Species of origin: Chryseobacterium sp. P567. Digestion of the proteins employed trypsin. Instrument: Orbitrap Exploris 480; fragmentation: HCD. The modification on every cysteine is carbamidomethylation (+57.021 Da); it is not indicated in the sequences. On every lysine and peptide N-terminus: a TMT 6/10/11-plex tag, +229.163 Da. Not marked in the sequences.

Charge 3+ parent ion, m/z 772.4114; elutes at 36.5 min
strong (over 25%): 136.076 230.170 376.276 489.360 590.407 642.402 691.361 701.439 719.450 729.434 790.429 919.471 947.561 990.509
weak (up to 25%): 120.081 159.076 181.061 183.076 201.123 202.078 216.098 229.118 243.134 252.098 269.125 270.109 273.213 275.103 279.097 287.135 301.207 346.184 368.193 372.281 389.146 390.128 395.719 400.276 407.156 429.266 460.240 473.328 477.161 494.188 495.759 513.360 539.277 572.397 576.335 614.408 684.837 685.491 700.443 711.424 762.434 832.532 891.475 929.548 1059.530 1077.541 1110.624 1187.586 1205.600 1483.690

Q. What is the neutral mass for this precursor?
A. By the relation M = (m/z − 1.00728) × 3, M is 2314.212 Da.

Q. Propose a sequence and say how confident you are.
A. AQFDVEASQYDIETIK
How sure: 0.99

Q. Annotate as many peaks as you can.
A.
mz,ion
120.081,immonium F
136.076,immonium Y
159.076,internal AS
201.123,internal VE-CO
216.098,internal SQ
229.118,internal VE
230.170,whole tag
243.134,internal IE
269.125,internal ASQ-H2O
273.213,a1
279.097,internal YD
287.135,internal ASQ
301.207,b1
376.276,y1
407.156,internal QYD
429.266,b2
489.360,y2
494.188,internal SQYD
572.397,y3-H2O
576.335,b3
590.407,y3
691.361,b4
701.439,y4-H2O
719.450,y4
762.434,a5
790.429,b5
832.532,y5
891.475,a6
919.471,b6
929.548,y6-H2O
947.561,y6
990.509,b7
1059.530,b8-H2O
1077.541,b8
1110.624,y7
1187.586,b9-H2O
1205.600,b9
1483.690,b11

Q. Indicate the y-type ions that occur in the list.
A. y1, y2, y3, y4, y5, y6 and y7.

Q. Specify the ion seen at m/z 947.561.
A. The peak at m/z 947.561 is y6: the last 6 residues (DIETIK), charge 1+.